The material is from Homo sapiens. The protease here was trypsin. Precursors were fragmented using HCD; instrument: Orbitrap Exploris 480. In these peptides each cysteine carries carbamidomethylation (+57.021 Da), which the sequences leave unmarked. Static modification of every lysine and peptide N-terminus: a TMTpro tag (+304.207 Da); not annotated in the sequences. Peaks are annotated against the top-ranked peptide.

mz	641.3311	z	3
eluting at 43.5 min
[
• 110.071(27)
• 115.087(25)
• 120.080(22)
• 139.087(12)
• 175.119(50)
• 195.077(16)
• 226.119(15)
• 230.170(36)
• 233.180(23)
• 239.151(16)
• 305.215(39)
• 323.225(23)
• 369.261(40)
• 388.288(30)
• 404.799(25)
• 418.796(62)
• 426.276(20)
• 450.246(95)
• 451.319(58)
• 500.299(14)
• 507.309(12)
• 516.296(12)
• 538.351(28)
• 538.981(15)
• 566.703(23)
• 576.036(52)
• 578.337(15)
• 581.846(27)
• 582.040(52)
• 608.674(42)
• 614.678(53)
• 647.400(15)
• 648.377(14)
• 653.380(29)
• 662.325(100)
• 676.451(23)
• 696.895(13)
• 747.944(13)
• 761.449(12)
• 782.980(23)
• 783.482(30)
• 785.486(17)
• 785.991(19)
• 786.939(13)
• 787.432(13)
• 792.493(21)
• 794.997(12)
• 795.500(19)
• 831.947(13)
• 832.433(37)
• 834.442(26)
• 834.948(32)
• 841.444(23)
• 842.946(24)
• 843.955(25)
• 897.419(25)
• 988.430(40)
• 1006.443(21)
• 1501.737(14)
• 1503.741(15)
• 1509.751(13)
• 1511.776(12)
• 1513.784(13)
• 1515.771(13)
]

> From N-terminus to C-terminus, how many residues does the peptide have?
10 amino acid residues.

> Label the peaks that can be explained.
y1 +R 175.119
y3 +FQ 450.246
y5 +PD 662.325
b1++ +K 369.261
b2++ +V 418.796
y8-H3PO4 988.430
b5-H3PO4++ 581.846
p-H3PO4+++ 608.674
immonium F 120.080
tag ion 305.215

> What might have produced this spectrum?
{"KVPCS[Phospho]PDFQR": "99%"}

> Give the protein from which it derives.
Very large A-kinase anchor protein (CRYBG3, Q68DQ2), residues 391 to 400.

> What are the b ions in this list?
b1 and b2.